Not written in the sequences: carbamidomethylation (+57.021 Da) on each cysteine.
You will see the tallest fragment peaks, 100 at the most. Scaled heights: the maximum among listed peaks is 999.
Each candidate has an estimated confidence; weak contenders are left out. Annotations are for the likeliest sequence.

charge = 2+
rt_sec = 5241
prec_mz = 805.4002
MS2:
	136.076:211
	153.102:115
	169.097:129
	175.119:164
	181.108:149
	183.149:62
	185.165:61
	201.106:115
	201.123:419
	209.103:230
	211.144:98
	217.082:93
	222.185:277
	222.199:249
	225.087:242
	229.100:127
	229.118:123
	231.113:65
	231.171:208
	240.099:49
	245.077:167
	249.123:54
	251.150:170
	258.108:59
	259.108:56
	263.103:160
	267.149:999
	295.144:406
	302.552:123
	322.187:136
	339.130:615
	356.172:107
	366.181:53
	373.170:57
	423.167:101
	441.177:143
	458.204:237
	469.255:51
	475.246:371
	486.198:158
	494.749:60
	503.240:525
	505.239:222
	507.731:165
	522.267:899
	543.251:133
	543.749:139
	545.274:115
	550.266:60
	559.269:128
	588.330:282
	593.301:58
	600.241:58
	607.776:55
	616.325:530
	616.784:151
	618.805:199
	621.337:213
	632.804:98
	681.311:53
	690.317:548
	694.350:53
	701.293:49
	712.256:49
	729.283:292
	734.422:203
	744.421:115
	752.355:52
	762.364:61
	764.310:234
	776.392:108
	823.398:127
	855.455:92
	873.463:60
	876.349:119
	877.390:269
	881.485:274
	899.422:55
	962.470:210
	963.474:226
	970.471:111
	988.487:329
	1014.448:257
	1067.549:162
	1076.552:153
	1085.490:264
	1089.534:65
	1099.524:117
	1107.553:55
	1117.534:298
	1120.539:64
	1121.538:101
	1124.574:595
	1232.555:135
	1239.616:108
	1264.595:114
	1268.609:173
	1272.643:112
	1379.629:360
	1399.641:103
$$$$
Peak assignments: 231.171 y2 +LV, 1107.553 y9, 295.144 b2 +FF, 366.181 b3 +A, 503.240 b4 +H, 616.325 b5 +L, 744.421 b6 +K, 873.463 b7 +E, 988.487 b8 +D, 494.749 b8^2, 1117.534 b9 +E, 559.269 b9^2, 1264.595 b10 +F, 632.804 b10^2, 1379.629 b11 +D, 690.317 b11^2, 545.274 y9-H2O^2, 855.455 b7-H2O, 970.471 b8-H2O, 1099.524 b9-H2O, 550.266 b9-H2O^2, 681.311 b11-H2O^2, 267.149 a2, 475.246 a4, 588.330 a5, 1089.534 a9, 322.187 int. AHL, 356.172 int. FAH, 373.170 int. KED, 469.255 int. FAHL
Call: FFAHLKEDEFDLV
Conf.: 99%
Could also be: none close
Modifications: none
Theoretical neutral mass: 1608.7824 Da
Precursor error: +2.1 ppm
Backbone bonds with an ion: 10 of 12
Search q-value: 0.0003
Organism: Cajanus cajan
Residues whose order the peaks leave open: L12-V13

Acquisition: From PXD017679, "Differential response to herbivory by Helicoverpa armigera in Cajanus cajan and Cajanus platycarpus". The sample analysed here came from Cajanus cajan. Conditions of this sample: material: leaf. For digestion, trypsin was used. Instrument: Q Exactive HF.